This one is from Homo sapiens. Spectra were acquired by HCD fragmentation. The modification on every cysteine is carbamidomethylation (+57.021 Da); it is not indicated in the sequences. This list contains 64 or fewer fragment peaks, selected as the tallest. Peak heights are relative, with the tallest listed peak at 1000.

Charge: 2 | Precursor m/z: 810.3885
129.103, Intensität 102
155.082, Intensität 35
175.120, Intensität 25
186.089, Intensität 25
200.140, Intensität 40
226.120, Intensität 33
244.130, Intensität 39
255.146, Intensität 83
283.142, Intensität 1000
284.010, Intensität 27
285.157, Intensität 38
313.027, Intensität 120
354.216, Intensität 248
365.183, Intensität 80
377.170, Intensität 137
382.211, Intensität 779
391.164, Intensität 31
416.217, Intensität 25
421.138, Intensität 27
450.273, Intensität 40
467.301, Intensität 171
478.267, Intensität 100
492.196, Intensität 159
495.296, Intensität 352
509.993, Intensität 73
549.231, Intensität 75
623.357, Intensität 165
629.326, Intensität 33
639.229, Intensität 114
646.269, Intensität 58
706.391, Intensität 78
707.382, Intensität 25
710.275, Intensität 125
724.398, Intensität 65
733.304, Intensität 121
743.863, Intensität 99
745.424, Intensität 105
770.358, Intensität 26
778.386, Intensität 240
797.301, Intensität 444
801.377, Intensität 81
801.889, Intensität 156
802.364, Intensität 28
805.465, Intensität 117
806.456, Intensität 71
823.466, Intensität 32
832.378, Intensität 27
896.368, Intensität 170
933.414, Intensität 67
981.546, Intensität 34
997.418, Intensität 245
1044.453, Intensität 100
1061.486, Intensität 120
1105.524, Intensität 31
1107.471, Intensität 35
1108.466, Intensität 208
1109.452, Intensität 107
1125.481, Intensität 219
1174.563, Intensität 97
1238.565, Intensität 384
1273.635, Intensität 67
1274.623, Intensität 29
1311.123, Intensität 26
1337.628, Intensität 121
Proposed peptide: PGQVIQTVSAM(ox)DKDD
Probability: 99%
Mods: oxidation on M11
Chemical formula: C66H110N18O27S
Theoretical neutral mass: 1618.7509 Da
Protein: Cadherin-8 (CDH8, P55286)
Protein positions: 510-524
Organism: Homo sapiens
Order not shown by the fragments: P1-G2, K13-D14
Ion assignments:
129.103, Intensität 102 (unassigned)
155.082, Intensität 35 (b2)
175.120, Intensität 25 (unassigned)
186.089, Intensität 25 (int. GQ)
200.140, Intensität 40 (unassigned)
226.120, Intensität 33 (unassigned)
244.130, Intensität 39 (int. DK)
255.146, Intensität 83 (a3)
283.142, Intensität 1000 (b3)
284.010, Intensität 27 (unassigned)
285.157, Intensität 38 (int. GQV)
313.027, Intensität 120 (unassigned)
354.216, Intensität 248 (a4)
365.183, Intensität 80 (b4-NH3)
377.170, Intensität 137 (y3)
382.211, Intensität 779 (b4)
391.164, Intensität 31 (int. M(ox)DK)
416.217, Intensität 25 (int. QTVS)
421.138, Intensität 27 (int. SAM(ox)D)
450.273, Intensität 40 (unassigned)
467.301, Intensität 171 (a5)
478.267, Intensität 100 (b5-NH3)
492.196, Intensität 159 (y4)
495.296, Intensität 352 (b5)
509.993, Intensität 73 (unassigned)
549.231, Intensität 75 (unassigned)
623.357, Intensität 165 (b6)
629.326, Intensität 33 (unassigned)
639.229, Intensität 114 (y5)
646.269, Intensität 58 (y6-CH4SO)
706.391, Intensität 78 (b7-H2O)
707.382, Intensität 25 (b7-NH3)
710.275, Intensität 125 (y6)
724.398, Intensität 65 (b7)
733.304, Intensität 121 (y7-CH4SO)
743.863, Intensität 99 (b14^2+)
745.424, Intensität 105 (unassigned)
770.358, Intensität 26 (unassigned)
778.386, Intensität 240 (parent-CH4SO^2+)
797.301, Intensität 444 (y7)
801.377, Intensität 81 (parent-H2O^2+)
801.889, Intensität 156 (unassigned)
802.364, Intensität 28 (unassigned)
805.465, Intensität 117 (b8-H2O)
806.456, Intensität 71 (b8-NH3)
823.466, Intensität 32 (b8)
832.378, Intensität 27 (y8-CH4SO)
896.368, Intensität 170 (y8)
933.414, Intensität 67 (unassigned)
981.546, Intensität 34 (b10)
997.418, Intensität 245 (y9)
1044.453, Intensität 100 (unassigned)
1061.486, Intensität 120 (y10-CH4SO)
1105.524, Intensität 31 (unassigned)
1107.471, Intensität 35 (y10-H2O)
1108.466, Intensität 208 (y10-NH3)
1109.452, Intensität 107 (unassigned)
1125.481, Intensität 219 (y10)
1174.563, Intensität 97 (y11-CH4SO)
1238.565, Intensität 384 (y11)
1273.635, Intensität 67 (y12-CH4SO)
1274.623, Intensität 29 (unassigned)
1311.123, Intensität 26 (unassigned)
1337.628, Intensität 121 (y12)